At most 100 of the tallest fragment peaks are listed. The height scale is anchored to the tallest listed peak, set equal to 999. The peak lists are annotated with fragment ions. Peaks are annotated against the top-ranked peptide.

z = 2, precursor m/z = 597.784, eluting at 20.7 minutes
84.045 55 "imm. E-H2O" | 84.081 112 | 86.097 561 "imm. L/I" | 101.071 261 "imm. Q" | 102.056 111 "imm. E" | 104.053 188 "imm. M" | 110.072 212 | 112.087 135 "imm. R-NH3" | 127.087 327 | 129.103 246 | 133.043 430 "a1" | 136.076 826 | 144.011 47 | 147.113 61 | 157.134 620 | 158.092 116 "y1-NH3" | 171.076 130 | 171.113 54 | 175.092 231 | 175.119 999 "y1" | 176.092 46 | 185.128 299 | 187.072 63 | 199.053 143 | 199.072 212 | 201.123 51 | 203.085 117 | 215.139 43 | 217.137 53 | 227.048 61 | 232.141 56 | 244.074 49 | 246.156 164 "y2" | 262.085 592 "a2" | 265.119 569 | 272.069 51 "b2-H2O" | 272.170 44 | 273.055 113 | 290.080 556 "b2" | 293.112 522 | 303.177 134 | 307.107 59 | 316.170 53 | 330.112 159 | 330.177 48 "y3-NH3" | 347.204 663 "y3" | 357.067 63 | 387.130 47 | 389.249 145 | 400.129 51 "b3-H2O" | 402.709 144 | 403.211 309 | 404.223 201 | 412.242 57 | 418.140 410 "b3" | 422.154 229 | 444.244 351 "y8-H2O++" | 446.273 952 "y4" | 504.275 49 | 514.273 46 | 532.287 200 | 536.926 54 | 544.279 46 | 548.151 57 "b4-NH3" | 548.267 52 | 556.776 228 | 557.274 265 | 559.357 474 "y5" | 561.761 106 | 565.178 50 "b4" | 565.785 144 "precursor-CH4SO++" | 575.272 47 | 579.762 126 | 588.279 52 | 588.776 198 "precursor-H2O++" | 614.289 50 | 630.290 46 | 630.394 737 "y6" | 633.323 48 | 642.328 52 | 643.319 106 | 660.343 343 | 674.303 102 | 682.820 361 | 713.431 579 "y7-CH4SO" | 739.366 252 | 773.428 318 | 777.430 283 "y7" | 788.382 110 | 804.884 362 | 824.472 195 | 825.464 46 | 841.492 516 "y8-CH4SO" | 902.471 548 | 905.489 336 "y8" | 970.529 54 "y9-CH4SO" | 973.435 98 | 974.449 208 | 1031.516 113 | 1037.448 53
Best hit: C(+57.02)EQM(+15.99)AIVTAR, high, 99%
Calculated mass: 1193.5533 Da; Explained intensity: 47%; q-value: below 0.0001; Protein's organism: Frankia alni; Neutral mass: 1193.553 Da
Probably co-isolated: ALMIHDRDAHEDTLR, 3+, precursor 598.30. Ions: b2 185.128, b3 316.170, y3 389.249, y4 504.275, y5 633.323

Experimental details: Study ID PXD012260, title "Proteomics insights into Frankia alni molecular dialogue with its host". Species of origin: Frankia alni ACN14a. Conditions of this sample: strain: ACN14a. Enzymatic digestion was performed using trypsin. Which instrument? Q Exactive.